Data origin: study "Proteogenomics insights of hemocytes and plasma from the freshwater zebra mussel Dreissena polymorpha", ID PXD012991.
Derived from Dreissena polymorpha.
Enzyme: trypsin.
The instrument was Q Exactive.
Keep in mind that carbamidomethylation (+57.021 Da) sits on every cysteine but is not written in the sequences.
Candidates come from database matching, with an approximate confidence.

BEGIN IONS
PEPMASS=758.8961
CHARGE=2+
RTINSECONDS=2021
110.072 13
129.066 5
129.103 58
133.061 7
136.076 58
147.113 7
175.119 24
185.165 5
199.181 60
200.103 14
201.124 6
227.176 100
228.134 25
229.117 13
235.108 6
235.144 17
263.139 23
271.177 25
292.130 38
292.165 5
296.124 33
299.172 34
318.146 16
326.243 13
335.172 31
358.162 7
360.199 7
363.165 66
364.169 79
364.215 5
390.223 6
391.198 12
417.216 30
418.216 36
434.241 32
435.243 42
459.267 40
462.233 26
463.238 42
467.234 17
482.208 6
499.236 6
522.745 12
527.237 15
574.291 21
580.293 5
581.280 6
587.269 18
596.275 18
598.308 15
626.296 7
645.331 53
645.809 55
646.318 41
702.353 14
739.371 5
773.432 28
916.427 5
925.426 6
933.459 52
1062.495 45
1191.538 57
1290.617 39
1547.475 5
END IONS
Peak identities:
* 227.176 = b2
* 199.181 = a2
* 1191.538 = y10
* 645.809 = y11 2+
* 645.331 = y6
* 933.459 = y8
* 1062.495 = y9
* 459.267 = y4
* 1290.617 = y11
* 773.432 = y7
* 175.119 = y1
* 574.291 = y5
* 596.275 = y10 2+
* 587.269 = y10-H2O 2+
* 467.234 = y8 2+
* 702.353 = y12 2+
* 326.243 = b3
* 229.117 = internal-VE
* 522.745 = y9-H2O 2+
* 360.199 = y3
* 358.162 = internal-VEE
* 201.124 = internal-VE-CO
* 916.427 = y8-NH3
Likeliest peptide: LLVEECKADVNAR
Chance of being right: 99%
Molecular formula: C63H109N19O22S | Bonds covered: 11 of 12 | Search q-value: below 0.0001 | Order not fixed by the main ion series: N11-A12